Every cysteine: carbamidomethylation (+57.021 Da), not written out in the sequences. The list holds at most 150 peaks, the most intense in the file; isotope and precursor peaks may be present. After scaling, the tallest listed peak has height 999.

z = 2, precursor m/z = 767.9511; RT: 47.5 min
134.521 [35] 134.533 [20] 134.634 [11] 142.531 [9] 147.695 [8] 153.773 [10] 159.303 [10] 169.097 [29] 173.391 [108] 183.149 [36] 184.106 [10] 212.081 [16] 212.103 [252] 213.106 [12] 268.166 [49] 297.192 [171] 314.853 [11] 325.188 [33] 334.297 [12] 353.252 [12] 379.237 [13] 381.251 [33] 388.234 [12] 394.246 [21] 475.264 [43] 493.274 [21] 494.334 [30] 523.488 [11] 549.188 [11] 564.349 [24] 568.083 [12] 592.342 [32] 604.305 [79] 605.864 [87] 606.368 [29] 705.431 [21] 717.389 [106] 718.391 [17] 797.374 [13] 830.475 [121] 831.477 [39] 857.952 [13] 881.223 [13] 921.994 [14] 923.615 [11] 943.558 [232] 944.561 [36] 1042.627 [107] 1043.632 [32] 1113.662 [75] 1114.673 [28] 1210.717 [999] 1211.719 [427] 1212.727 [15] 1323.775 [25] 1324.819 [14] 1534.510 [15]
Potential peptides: {"GGPLPAVLLLESGGVR": 0.99}
Monoisotopic mass: 1533.8879 Da
From protein: Malonyl-S-ACP:biotin-protein carboxyltransferase MADC (madC, A0A0D8FTA5)
Location: 122-137
Measured neutral mass: 1533.888 Da
Order not shown by the fragments: G1-P3, G13-R16
Peak labels: 1210.717 y12, 1211.719 y12 M+1, 212.103 b3, 943.558 y9, 297.192 a4, 830.475 y8, 1042.627 y10, 717.389 y7, 605.864 y12²⁺, 604.305 y6, 1113.662 y11, 268.166 int. GPL, 475.264 y5, 831.477 y8 M+1, 944.561 y9 M+1, 325.188 b4, 381.251 int. LPAV, 592.342 b7, 1043.632 y10 M+1, 494.334 int. PAVLL, 606.368 y12²⁺ M+1, 169.097 int. PA, 1114.673 y11 M+1, 564.349 a7, 705.431 b8, 493.274 b6, 718.391 y7 M+1, 1212.727 y12 M+2, 379.237 int. PLPA, 213.106 b3 M+1, 388.234 y4, 184.106 a3

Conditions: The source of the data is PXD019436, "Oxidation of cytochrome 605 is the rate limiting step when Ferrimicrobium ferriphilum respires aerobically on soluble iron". Sample: Ferrimicrobium acidiphilum DSM 19497. Protein cleavage by trypsin. Run on Orbitrap Fusion, fragmented with HCD.